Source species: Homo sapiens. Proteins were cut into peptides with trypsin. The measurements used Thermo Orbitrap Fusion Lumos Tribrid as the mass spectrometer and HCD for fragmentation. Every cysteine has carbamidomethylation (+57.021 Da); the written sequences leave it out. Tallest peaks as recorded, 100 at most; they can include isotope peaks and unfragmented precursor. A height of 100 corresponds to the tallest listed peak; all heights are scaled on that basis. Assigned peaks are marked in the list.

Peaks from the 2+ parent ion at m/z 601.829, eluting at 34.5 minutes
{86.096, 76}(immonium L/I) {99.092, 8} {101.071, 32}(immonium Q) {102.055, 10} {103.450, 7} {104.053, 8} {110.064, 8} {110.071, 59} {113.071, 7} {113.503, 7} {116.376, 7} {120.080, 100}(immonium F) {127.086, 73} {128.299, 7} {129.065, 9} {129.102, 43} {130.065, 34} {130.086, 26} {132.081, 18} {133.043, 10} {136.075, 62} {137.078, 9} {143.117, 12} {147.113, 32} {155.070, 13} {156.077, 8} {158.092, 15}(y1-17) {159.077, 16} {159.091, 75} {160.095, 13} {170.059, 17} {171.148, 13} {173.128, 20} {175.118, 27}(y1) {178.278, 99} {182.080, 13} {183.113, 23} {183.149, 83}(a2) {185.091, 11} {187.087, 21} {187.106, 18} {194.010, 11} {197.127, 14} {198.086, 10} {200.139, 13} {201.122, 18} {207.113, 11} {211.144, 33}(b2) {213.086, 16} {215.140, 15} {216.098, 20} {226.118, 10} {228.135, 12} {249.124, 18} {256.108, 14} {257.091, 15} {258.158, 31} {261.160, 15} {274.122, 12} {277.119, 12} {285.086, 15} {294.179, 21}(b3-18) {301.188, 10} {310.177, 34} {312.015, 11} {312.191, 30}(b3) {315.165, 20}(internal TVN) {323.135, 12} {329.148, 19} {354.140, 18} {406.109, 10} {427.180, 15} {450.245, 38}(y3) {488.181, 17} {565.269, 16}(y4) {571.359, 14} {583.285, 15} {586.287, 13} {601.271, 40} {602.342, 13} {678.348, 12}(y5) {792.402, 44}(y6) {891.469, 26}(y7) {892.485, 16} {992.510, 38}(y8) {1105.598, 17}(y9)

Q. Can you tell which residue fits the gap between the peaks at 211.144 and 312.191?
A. The separation is 101.047, consistent with threonine (T) at residue mass 101.048.

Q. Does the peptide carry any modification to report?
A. No modification to report.

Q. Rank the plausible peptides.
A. PLTVNLDFQR (99%)

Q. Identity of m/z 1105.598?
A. m/z 1105.598 represents y9, namely the last 9 residues (LTVNLDFQR), charge 1+.

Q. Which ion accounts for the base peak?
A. The annotation at m/z 120.080 is immonium F, which stands for the immonium ion of phenylalanine.

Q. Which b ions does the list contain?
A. b2 and b3.